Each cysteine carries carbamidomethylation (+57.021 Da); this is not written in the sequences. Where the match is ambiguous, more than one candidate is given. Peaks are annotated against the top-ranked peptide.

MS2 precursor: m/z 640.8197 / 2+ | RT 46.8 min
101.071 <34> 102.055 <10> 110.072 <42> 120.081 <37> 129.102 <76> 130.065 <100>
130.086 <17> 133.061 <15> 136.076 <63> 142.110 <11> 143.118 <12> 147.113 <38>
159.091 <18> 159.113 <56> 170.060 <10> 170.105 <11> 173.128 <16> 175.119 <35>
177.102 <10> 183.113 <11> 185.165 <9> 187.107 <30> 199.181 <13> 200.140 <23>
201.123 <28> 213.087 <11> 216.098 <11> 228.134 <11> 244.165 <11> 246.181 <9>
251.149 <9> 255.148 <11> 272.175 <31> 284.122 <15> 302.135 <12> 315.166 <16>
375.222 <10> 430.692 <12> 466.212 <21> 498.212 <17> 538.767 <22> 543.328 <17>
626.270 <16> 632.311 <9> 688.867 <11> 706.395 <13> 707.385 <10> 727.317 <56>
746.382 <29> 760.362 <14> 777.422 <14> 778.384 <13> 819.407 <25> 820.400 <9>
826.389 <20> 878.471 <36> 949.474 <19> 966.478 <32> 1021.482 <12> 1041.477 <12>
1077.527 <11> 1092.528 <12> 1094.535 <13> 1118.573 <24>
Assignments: 147.113 [y1]; 246.181 [y2]; 375.222 [y3]; 819.407 [y7]; 966.478 [y8]; 1094.535 [y9]; 187.107 [b2]; 315.166 [b3]; 129.102 [y1-H2O]; 130.086 [y1-NH3]; 538.767 [y9-H2O 2+]; 159.113 [a2]; 632.311 [p-NH3 2+]; 101.071 [imm. Q]; 102.055 [imm. E]; 120.081 [imm. F]
Likeliest peptide: SVQFSEEVEVK (secure, 99%)
Modifications: none; Chemical formula: C56H89N13O21; Theoretical neutral mass: 1279.6296 Da; Mass error: -3.7 ppm; Bonds covered: 6 of 10; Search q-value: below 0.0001; Order taken from the database: S1-V2, S5-V8
Further peaks fit a co-eluting peptide: EYRDLTVSGAVTQCYR [z=3] - 175.119 [y1]; 498.212 [y3]; 626.270 [y4]; 727.317 [y5]; 826.389 [y6]; 1041.477 [y9]; 1092.528 [b10]

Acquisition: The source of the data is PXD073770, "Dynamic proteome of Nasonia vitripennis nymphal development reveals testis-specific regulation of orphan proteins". The sample was taken from Nasonia vitripennis. Proteolysis: trypsin. The instrument was Q Exactive HF.